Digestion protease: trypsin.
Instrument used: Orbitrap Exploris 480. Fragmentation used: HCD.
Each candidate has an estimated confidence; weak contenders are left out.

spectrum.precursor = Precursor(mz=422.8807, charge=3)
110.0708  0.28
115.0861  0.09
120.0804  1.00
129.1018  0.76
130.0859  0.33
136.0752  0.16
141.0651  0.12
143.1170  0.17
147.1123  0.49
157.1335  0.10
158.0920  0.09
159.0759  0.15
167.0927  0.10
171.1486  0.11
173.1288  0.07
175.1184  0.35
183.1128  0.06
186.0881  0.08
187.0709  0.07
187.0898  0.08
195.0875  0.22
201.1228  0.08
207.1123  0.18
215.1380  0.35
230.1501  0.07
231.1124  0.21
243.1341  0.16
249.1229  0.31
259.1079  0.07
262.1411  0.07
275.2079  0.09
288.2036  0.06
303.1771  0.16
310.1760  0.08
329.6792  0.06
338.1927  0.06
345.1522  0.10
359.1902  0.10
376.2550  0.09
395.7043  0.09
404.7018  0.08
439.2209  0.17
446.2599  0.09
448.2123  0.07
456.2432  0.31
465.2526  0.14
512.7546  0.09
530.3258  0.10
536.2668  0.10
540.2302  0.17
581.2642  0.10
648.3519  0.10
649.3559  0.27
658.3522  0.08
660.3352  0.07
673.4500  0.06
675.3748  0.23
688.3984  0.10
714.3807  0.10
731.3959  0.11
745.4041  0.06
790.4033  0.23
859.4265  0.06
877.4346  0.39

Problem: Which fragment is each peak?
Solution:
ion	m/z
y1	147.11
y2	275.21
y3	376.26
y6	675.37
y6(2+)	338.19
y7	790.40
y7(2+)	395.70
y8	877.43
y8(2+)	439.22
y9(2+)	512.75
b2	243.13
y1-H2O	129.10
y1-NH3	130.09
y6-NH3	658.35
y6-NH3(2+)	329.68
y8-H2O	859.43
a2	215.14
imm(F)	120.08

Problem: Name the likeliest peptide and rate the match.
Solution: IEFSN[+0.9840]GNQTKK 99%